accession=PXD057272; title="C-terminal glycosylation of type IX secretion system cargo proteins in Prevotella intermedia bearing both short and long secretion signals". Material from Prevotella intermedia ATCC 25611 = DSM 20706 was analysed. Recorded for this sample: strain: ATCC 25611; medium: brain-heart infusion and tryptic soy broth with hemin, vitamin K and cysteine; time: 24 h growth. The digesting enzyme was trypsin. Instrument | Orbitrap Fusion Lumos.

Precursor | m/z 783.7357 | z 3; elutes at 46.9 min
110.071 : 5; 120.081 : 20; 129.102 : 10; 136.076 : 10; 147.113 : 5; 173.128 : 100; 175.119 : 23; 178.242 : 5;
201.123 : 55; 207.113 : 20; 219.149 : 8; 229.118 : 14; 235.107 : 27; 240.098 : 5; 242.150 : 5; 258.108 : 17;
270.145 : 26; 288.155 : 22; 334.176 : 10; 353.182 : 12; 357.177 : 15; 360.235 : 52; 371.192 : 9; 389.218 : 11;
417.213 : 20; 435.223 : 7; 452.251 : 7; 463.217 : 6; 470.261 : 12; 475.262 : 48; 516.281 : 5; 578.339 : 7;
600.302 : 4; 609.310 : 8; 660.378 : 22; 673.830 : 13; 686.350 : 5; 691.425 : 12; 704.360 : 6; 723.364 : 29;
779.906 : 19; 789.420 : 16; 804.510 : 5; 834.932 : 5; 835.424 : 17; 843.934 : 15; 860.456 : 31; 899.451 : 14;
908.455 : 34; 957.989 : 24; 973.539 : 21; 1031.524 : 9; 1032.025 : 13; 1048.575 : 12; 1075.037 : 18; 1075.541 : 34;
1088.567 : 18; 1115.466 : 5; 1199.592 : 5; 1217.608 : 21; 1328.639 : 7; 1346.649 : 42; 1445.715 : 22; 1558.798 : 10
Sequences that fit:
#1 SLSFVEQLVEEDIAEGKN[+0.9840]GKR - near certain
Modifications: deamidation on N18 | Formula: C101H165N27O37 | Bonds covered: 17 of 20 | Order not fixed by the main ion series: S1-L2, G16-K17, G19-K20
Annotated peaks:
120.081 imm. F
173.128 a2
175.119 y1
201.123 b2
207.113 SF-CO internal
229.118 VE internal
235.107 SF internal
240.098 EQ-H2O internal
242.150 QL internal
258.108 EQ internal
270.145 b3-H2O
288.155 b3
334.176 SFV internal
353.182 EQL-H2O internal
357.177 VEQ internal
360.235 y3
371.192 EQL internal
417.213 b4-H2O
435.223 b4
463.217 SFVE internal
470.261 VEQL internal
475.262 y4
516.281 b5-H2O
600.302 y11-H2O++
609.310 y11++
660.378 y6
673.830 y12++
723.364 y13++
779.906 y14++
789.420 y7
834.932 y15-H2O++
835.424 y15-NH3++
843.934 y15++
860.456 y8
899.451 y16-H2O++
908.455 y16++
957.989 y17++
973.539 y9
1031.524 y18++
1032.025 y18++ isotope
1075.037 y19++
1075.541 y19++ isotope
1088.567 y10
1199.592 y11-H2O
1217.608 y11
1328.639 y12-H2O
1346.649 y12
1445.715 y13
1558.798 y14